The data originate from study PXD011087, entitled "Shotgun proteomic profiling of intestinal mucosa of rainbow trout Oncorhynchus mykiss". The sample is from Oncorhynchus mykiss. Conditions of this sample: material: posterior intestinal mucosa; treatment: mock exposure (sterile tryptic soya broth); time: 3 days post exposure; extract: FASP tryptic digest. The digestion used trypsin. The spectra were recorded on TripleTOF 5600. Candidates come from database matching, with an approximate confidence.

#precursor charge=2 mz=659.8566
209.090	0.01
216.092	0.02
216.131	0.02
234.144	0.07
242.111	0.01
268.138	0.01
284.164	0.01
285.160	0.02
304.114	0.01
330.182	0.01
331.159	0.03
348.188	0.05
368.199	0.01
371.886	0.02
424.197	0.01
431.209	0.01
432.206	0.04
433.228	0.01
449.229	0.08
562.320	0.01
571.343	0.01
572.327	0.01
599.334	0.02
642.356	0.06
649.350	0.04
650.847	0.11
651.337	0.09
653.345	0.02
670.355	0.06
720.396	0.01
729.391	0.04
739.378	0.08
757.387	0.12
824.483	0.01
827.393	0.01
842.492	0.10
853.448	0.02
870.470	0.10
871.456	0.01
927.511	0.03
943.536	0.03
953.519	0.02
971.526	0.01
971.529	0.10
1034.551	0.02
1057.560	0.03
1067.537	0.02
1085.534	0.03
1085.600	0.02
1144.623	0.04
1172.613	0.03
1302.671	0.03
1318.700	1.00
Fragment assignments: y_2 (234.144), y_3 (348.188), y_4 (449.229), y_5 (562.320), y_6 (649.350), y_7 (720.396), y_11 (1034.551), b_6 (599.334), b_7 (670.355), b_8 (757.387), b_9 (870.470), b_10 (971.526), b_12 (1172.613), y_2-H2O (216.131), y_3-H2O (330.182), y_3-NH3 (331.159), y_4-NH3 (432.206), b_2-NH3 (268.138), b_7-NH3 (653.345), b_8-H2O (739.378), b_9-NH3 (853.448), b_10-H2O (953.519), a_10 (943.536), parent-H2O++ (650.847), parent-NH3++ (651.337), parent (1318.700)
Match: QRGGSLASITNSK (very strong, 99%)
Calculated mass: 1317.7001 Da; Bonds covered: 8 of 12; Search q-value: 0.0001; From protein: C-type lectin domain-containing protein (GSONMT00064360001, A0A060W1N4); Observed mass: 1317.699 Da; Order taken from the database: Q1-R2, G3-L6